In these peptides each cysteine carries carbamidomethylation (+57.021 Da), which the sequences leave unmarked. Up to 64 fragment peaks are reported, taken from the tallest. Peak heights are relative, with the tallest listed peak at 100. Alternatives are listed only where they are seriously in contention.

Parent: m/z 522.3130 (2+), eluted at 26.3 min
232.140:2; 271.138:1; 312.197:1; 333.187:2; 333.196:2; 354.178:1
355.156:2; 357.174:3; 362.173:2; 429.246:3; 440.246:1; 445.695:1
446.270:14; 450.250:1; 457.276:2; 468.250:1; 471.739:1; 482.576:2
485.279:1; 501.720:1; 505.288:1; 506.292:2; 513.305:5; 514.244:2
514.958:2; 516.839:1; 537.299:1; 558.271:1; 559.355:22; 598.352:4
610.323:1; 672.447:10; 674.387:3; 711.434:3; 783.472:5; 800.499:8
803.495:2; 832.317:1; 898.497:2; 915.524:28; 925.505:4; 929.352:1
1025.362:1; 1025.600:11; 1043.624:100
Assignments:
232.140 y2 +GR
333.187 y3 +T
446.270 y4 +L
559.355 y5 +I
672.447 y6 +L
800.499 y7 +Q
915.524 y8 +D
485.279 b4
598.352 b5 +I
711.434 b6 +L
429.246 y4-NH3
783.472 y7-NH3
898.497 y8-NH3
354.178 b3-H2O
355.156 b3-NH3
468.250 b4-NH3
457.276 a4
513.305 precursor-H2O^2+
1043.624 precursor
357.174 int. DQL
Ranked matches:
1) KDQLILTGR	near certain
PTMs: none
Precursor error: -2.0 ppm
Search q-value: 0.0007
Neutral mass: 1042.611 Da
Termini: one end was not made by the enzyme
Stretches of unproven order: G8-R9

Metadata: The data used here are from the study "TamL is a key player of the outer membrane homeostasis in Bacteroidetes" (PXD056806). Species of origin: Flavobacterium johnsoniae. Digestion of the proteins employed trypsin. Instrument used: timsTOF Pro.